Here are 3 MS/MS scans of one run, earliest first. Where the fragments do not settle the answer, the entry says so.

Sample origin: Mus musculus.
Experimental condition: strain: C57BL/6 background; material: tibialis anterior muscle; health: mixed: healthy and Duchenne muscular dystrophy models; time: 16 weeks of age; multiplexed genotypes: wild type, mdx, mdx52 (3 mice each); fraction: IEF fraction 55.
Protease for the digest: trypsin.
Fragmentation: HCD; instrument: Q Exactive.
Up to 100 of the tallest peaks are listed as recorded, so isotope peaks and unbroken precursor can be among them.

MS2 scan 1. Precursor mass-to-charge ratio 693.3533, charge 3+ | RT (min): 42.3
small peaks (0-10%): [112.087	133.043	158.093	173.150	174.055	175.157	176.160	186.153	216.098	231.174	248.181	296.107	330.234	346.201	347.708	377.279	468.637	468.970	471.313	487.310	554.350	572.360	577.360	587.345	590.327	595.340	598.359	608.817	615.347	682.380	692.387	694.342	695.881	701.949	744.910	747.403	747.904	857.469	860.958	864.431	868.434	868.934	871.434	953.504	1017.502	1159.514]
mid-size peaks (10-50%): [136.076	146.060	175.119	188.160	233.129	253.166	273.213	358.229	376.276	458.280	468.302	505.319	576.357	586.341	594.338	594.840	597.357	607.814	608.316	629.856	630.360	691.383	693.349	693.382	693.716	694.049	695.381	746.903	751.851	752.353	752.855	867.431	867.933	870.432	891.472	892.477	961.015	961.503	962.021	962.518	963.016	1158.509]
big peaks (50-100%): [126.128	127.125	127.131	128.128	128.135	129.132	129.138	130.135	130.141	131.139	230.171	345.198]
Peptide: [+229.1629]-DIRPYC[+57.0215]YW[+3.9949]DAEK[+229.1629] [0.90]
Elemental formula: C88[13C]8H142N20[15N]2O27S; Monoisotopic mass: 2077.0345 Da; Error: +1.7 ppm; Protein's organism: Mus musculus
Labelled peaks:
- immonium R-NH3, 112.087
- tag reporter, 126.128
- tag reporter, 127.125
- tag reporter, 127.131
- tag reporter, 128.128
- tag reporter, 128.135
- tag reporter, 129.132
- tag reporter, 129.138
- tag reporter, 130.135
- tag reporter, 130.141
- tag reporter, 131.139
- immonium C(cam), 133.043
- immonium Y, 136.076
- tag ion, 230.171
- tag ion iso1, 231.174
- y2++, 253.166
- b1, 345.198
- b1 iso1, 346.201
- b4-NH3++, 347.708
- y1, 376.276
- y1 iso1, 377.279
- b2, 458.280
- y2-H2O, 487.310
- y2, 505.319
- y3, 576.357
- y3 iso1, 577.360
- b3-NH3, 597.357
- b3-NH3 iso1, 598.359
- y4, 691.383
- y4 iso1, 692.387
- precursor+++, 693.349
- b9++, 751.851
- b9++ iso1, 752.353
- b9++ iso2, 752.855
- b5-NH3, 857.469
- y5-NH3, 864.431
- y11++, 867.431
- y11++ iso1, 867.933
- y11++ iso2, 868.434
- y11++ iso3, 868.934
- b6-NH3, 1017.502

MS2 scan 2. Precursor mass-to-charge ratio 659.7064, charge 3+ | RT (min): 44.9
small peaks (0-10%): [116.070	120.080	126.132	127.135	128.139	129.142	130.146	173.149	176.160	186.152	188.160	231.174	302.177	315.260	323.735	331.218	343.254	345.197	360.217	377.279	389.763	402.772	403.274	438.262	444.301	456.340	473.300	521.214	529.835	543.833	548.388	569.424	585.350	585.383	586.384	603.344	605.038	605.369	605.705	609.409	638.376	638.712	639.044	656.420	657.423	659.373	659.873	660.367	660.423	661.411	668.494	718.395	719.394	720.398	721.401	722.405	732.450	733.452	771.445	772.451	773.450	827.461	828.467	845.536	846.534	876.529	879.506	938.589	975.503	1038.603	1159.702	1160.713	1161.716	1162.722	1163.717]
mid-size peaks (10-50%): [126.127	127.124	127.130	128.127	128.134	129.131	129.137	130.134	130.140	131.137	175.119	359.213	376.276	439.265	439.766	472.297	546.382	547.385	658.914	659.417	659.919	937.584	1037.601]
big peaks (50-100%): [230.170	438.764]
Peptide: [+229.1629]-SK[+229.1629]SDPIM[+15.9949]LLK[+100.0160]DR [0.90]
Elemental formula: C80[13C]8H151N19[15N]2O27S; Monoisotopic mass: 1976.1018 Da; Error: -2.2 ppm; Protein's organism: Mus musculus
Labelled peaks:
- tag reporter, 126.127
- tag reporter, 126.132
- tag reporter, 127.124
- tag reporter, 127.130
- tag reporter, 127.135
- tag reporter, 128.127
- tag reporter, 128.134
- tag reporter, 128.139
- tag reporter, 129.131
- tag reporter, 129.137
- tag reporter, 129.142
- tag reporter, 130.134
- tag reporter, 130.140
- tag reporter, 130.146
- tag reporter, 131.137
- y1, 175.119
- tag ion, 230.170
- tag ion iso1, 231.174
- b4++, 438.764
- b4++ iso1, 439.265
- b4++ iso2, 439.766
- b6++, 543.833
- precursor-CH4SO+++, 638.376
- precursor-CH4SO+++ iso1, 638.712
- precursor-CH4SO+++ iso2, 639.044
- y6-CH4SO, 827.461
- b4, 876.529
- y8-CH4SO, 1037.601
- y8-CH4SO iso1, 1038.603

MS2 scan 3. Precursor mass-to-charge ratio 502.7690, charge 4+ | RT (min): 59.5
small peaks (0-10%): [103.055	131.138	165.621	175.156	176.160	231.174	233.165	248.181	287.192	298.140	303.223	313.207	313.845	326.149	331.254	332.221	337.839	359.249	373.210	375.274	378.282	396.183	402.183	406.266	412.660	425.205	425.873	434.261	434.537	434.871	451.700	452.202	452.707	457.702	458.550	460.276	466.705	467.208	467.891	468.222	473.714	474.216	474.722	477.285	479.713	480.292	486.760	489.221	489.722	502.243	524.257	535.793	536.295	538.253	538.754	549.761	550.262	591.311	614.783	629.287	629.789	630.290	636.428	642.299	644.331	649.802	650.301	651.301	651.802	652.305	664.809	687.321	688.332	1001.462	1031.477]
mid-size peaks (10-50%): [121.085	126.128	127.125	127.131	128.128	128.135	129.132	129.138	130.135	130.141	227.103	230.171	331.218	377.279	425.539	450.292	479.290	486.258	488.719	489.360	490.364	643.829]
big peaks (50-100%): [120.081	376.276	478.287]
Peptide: none found